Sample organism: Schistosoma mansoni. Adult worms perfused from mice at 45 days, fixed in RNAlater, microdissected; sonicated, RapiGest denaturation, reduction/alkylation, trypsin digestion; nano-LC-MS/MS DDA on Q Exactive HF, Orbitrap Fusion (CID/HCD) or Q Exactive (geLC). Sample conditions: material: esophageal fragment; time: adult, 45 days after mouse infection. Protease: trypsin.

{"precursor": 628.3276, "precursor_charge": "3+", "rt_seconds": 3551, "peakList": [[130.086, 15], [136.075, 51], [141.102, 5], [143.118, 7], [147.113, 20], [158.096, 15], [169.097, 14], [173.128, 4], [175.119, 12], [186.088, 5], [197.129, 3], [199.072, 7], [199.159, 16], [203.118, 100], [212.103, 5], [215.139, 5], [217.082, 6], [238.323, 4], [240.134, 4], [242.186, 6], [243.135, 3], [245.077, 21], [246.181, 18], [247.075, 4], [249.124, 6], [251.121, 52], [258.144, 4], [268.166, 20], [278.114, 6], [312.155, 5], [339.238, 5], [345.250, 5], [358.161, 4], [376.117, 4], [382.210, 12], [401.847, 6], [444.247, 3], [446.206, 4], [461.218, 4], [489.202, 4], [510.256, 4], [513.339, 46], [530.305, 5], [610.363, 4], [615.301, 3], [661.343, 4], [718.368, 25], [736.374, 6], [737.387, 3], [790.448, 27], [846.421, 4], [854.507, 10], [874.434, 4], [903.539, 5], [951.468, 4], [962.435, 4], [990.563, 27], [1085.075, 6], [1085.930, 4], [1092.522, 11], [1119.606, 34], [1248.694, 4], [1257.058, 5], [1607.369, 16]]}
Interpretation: FMDELKESLYNPAVVK
Estimated confidence: 0.99
Monoisotopic mass: 1881.9546 Da
Matched intensity: 59%
Precursor neutral mass: 1881.961 Da
Interpreted peaks: [(251.121, "a2"), (136.075, "immonium Y"), (513.339, "y5"), (1119.606, "y10"), (990.563, "y9"), (790.448, "y7"), (245.077, "internal DE"), (147.113, "y1"), (268.166, "internal PAV"), (246.181, "y2"), (130.086, "y1-NH3"), (169.097, "internal PA"), (382.210, "internal NPAV"), (199.072, "internal ES-H2O"), (217.082, "internal ES"), (278.114, "internal YN"), (242.186, "internal LK"), (141.102, "internal PA-CO"), (345.250, "y3"), (903.539, "y8"), (215.139, "internal EL-CO"), (212.103, "internal NP"), (247.075, "internal MD"), (446.206, "internal YNPA"), (376.117, "internal MDE"), (489.202, "internal MDEL"), (358.161, "internal DEL"), (173.128, "y3++"), (962.435, "b8-H2O"), (610.363, "y6-NH3"), (258.144, "internal KE"), (240.134, "internal KE-H2O"), (243.135, "internal EL")]